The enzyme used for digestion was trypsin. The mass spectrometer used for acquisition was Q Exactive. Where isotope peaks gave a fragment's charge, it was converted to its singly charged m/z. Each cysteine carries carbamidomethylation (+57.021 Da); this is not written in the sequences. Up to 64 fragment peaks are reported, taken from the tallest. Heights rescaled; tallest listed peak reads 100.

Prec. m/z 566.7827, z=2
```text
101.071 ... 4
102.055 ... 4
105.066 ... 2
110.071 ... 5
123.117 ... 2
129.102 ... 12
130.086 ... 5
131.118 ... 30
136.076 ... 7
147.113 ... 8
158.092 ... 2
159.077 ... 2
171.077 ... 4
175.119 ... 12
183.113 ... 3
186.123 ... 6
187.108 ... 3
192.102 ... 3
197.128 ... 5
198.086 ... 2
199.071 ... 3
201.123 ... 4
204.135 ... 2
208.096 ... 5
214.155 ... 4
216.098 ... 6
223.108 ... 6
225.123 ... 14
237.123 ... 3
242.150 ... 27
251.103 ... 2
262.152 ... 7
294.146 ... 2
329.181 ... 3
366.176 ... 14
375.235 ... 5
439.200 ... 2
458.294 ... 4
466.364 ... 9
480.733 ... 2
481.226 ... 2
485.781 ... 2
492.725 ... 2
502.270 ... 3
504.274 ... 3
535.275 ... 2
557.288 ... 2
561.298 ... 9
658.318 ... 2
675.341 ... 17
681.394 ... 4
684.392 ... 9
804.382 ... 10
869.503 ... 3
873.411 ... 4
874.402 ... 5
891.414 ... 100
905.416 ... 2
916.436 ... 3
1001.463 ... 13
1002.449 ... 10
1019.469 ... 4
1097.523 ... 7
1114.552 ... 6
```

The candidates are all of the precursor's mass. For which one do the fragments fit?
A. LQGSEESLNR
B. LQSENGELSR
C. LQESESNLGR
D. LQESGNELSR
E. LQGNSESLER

B: LQSENGELSR. Matching b and y ions: 4 for A, 11 for B, 5 for C, 8 for D and 5 for E.

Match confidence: almost certain
Fragment matches: Imm-Q (101.071), Imm-E (102.055), y1-NH3 (158.092), y1 (175.119), internal-LS-H2O (183.113), internal-QS-H2O (198.086), internal-LS (201.123), a2 (214.155), internal-QS (216.098), b2-NH3 (225.123), b2 (242.150), y2 (262.152), b3 (329.181), y3 (375.235), y4 (504.274), y5 (561.298), y6-NH3 (658.318), y6 (675.341), y7 (804.382), y8-H2O (873.411), y8 (891.414), y9-H2O (1001.463), y9-NH3 (1002.449), y9 (1019.469)